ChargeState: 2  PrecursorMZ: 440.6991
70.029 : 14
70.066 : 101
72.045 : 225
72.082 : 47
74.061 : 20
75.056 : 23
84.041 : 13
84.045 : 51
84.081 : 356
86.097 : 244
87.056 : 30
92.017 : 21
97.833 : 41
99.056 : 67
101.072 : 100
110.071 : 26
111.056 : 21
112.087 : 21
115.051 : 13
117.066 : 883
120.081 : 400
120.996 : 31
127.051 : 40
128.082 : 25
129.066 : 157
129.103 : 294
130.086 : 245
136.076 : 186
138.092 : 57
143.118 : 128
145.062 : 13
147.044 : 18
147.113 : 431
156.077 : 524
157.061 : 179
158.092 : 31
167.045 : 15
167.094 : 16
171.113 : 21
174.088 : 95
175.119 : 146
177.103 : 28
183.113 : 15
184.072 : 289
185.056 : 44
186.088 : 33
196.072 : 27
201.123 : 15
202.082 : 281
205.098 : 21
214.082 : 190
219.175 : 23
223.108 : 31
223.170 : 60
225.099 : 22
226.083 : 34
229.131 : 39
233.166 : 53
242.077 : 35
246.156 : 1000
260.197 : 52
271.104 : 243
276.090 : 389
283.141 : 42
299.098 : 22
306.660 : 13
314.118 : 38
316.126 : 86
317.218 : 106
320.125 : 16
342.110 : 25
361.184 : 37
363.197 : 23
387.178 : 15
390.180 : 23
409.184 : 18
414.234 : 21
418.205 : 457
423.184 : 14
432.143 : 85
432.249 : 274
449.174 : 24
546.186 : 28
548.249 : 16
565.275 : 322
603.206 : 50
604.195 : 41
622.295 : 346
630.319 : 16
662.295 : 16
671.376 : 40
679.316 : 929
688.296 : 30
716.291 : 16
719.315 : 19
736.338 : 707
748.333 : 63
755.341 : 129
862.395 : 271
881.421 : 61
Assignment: [Carbamidomethyl]-SGGGFGDAR - likely
Neutral mass: 879.384 Da
Peaks accounted for: int(GG-CO) at 87.056, imm R-NH3 at 112.087, int(GG) at 115.051, a(1) at 117.066, imm F at 120.081, b(1) at 145.062, y(1)-NH3 at 158.092, a(2) at 174.088, y(1) at 175.119, int(GF-CO) at 177.103, b(2)-H2O at 184.072, b(2) at 202.082, int(GF) at 205.098, y(2)-NH3 at 229.131, y(2) at 246.156, y(5) 2+ at 283.141, b(4) at 316.126, int(FGD) at 320.125, y(3) at 361.184, y(4) at 418.205, y(5)-NH3 at 548.249, y(5) at 565.275, y(6) at 622.295, y(7)-NH3 at 662.295, y(7) at 679.316, y(8)-NH3 at 719.315, y(8) at 736.338

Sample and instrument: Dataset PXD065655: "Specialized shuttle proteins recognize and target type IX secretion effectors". Sample species: Flavobacterium johnsoniae. enzyme=trypsin. Data acquired on Q Exactive Plus. Note that fragments of known charge are reported as if singly charged.